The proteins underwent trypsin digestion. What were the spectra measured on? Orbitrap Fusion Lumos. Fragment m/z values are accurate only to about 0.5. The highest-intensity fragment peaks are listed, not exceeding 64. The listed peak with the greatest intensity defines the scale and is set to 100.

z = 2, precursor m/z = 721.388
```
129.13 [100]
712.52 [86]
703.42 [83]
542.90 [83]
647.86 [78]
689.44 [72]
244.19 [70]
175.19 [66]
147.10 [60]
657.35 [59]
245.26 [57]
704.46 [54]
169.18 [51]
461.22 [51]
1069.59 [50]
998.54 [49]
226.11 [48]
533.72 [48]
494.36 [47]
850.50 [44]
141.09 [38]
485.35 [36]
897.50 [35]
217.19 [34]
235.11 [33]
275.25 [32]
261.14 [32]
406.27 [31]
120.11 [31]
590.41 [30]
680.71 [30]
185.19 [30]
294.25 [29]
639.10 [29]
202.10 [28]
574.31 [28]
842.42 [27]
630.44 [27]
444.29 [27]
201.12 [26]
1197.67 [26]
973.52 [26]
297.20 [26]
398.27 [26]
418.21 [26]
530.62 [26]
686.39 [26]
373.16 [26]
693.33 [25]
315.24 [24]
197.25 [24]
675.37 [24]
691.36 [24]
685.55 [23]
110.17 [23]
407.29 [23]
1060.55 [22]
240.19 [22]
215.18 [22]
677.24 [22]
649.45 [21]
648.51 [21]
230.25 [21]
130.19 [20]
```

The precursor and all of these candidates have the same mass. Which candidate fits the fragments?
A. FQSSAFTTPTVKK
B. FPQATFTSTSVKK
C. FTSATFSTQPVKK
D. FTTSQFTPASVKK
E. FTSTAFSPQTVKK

The answer is FPQATFTSTSVKK, option B. How many b and y ions does each candidate match? 5 for A, 13 for B, 5 for C, 7 for D and 4 for E.

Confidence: secure
What each peak is: 129.13 is y1-18 | 147.10 is y1 | 217.19 is a2 | 275.25 is y2 | 373.16 is b3 | 444.29 is b4 or y4-17 | 461.22 is y4 | 647.86 is y12^2+ | 649.45 is y6 | 675.37 is b6-17 | 712.52 is prec-18^2+ | 897.50 is y8 | 998.54 is y9 | 1069.59 is y10 | 1197.67 is y11